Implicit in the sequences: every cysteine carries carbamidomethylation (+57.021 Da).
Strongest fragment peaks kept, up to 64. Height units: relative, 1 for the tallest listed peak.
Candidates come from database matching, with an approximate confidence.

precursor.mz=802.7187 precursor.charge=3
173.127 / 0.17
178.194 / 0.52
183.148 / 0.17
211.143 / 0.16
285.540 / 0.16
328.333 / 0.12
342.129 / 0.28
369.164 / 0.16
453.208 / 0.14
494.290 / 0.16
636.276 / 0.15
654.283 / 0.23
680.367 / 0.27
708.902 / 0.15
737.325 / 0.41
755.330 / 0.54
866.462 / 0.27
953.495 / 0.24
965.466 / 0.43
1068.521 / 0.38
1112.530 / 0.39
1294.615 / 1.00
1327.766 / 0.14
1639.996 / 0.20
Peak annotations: 183.148 = int PL-CO, 211.143 = int PL, 342.129 = int PED, 369.164 = b(7)-H2O^2+, 453.208 = b(4), 494.290 = y(4), 636.276 = b(6)-H2O, 654.283 = b(6), 680.367 = y(6), 737.325 = b(7)-H2O, 755.330 = b(7), 866.462 = y(8), 953.495 = y(9), 965.466 = b(9), 1068.521 = y(10), 1112.530 = b(10), 1294.615 = y(12)
Candidate: HSLDSNTPLFPEDSSVGELSFK
Confidence: 0.90
Formula: C106H160N26O38; Error: -1.8 ppm; Share of listed intensity explained: 79%; Protein match: Neurobeachin-like protein 1 (NBEAL1, Q6ZS30); Position in protein: 1335-1356; Protein's organism: Homo sapiens; Order not shown by the fragments: H1-D4, S5-N6, P8-L9, P11-E12, S15-V16, G17-E18, L19-K22

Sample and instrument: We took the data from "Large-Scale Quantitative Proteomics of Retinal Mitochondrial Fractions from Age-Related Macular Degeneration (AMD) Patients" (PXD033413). Biological source: Homo sapiens. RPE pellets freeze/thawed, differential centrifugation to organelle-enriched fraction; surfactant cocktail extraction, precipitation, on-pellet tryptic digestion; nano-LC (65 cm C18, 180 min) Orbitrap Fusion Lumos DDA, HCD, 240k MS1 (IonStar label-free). Sample details: material: retinal pigment epithelium, organelle-enriched fraction; clinical group: no AMD (Minnesota Grading System stage 1). Proteins were proteolysed with trypsin. Instrument for these spectra: Orbitrap Fusion Lumos.